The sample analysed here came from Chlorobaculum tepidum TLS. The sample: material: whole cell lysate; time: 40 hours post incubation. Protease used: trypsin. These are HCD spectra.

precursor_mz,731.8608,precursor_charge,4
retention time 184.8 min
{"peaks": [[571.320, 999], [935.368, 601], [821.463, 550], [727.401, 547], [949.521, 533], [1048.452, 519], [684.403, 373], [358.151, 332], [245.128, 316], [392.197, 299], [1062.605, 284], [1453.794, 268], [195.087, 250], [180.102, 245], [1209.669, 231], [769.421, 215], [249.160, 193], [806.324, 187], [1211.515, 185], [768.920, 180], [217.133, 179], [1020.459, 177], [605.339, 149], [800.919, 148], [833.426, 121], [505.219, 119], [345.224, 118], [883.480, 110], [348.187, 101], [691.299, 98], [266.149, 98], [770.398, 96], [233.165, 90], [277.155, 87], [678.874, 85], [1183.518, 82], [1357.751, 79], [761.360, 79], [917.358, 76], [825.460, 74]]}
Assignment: GHYFWDEIYIM[Oxidation]PFFIQHLPEVAR, probability 99%
Mods: oxidation on M11
Formula: C142H194N32O34S
Monoisotopic mass: 2923.4156 Da
Protein: Hydrolase, haloacid dehalogenase-like family (CT1315, Q8KCU5)
Species: Chlorobaculum tepidum
Order taken from the database: G1-H2, P19-E20, V21-R23
Identified fragments:
- y5, 571.320
- b7, 935.368
- y7, 821.463
- y12++, 727.401
- y8, 949.521
- b8, 1048.452
- y6, 684.403
- b3, 358.151
- int. PF, 245.128
- int. PFF, 392.197
- y9, 1062.605
- y12, 1453.794
- b2, 195.087
- y10, 1209.669
- y13-CH4SO++ isotope, 769.421
- b6, 806.324
- b9, 1211.515
- y13-CH4SO++, 768.920
- int. PF-CO, 217.133
- a8, 1020.459
- y10++, 605.339
- y13++, 800.919
- b4, 505.219
- y3, 345.224
- b5, 691.299
- int. PFFIQH, 770.398
- y5-H2O++, 277.155
- y11++, 678.874
- a9, 1183.518
- b7-H2O, 917.358